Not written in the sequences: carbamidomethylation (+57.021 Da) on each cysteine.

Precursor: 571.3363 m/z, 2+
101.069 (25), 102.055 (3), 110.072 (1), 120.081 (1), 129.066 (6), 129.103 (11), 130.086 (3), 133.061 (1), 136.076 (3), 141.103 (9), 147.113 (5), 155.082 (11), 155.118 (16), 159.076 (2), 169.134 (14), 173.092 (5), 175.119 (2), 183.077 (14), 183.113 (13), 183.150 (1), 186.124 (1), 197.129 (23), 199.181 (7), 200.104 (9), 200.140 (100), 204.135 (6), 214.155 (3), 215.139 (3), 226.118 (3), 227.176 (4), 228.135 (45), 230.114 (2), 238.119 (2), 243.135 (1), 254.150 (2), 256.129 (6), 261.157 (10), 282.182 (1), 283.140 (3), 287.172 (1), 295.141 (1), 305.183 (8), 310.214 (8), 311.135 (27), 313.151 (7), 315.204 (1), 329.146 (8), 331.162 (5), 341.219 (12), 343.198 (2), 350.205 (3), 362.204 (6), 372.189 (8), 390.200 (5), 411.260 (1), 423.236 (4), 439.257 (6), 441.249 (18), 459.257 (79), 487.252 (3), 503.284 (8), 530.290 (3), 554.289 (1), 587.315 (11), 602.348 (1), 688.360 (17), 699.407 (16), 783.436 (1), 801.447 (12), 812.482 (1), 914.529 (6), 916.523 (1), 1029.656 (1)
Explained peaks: 147.11 y1; 204.14 y2; 305.18 y3; 362.20 y4; 459.26 y5; 530.29 y6; 587.32 y7; 688.36 y8; 801.45 y9; 914.53 y10; 228.14 b2; 341.22 b3; 129.10 y1-H2O; 130.09 y1-NH3; 186.12 y2-H2O; 287.17 y3-H2O; 441.25 y5-H2O; 783.44 y9-H2O; 200.14 a2; 129.07 GA internal; 155.08 PG internal; 159.08 TG internal; 197.13 LT-H2O internal; 199.18 II-CO internal; 215.14 LT internal; 226.12 GAP internal; 227.18 II internal; 230.11 TGA internal; 238.12 PGT-H2O internal; 256.13 PGT internal; 283.14 GAPG internal; 313.15 PGTG internal; 343.20 LTGA internal
Ranked matches:
* NIILTGAPGTGK (prob. 99%)
Modified residues: none
Monoisotopic mass: 1140.6503 Da
Explained intensity: 64%
Neutral mass: 1140.658 Da

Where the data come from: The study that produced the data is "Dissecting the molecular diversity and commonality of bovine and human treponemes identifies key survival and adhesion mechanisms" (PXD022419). Recorded for this sample: material: cell pellet. enzyme=trypsin. Instrument | Q Exactive.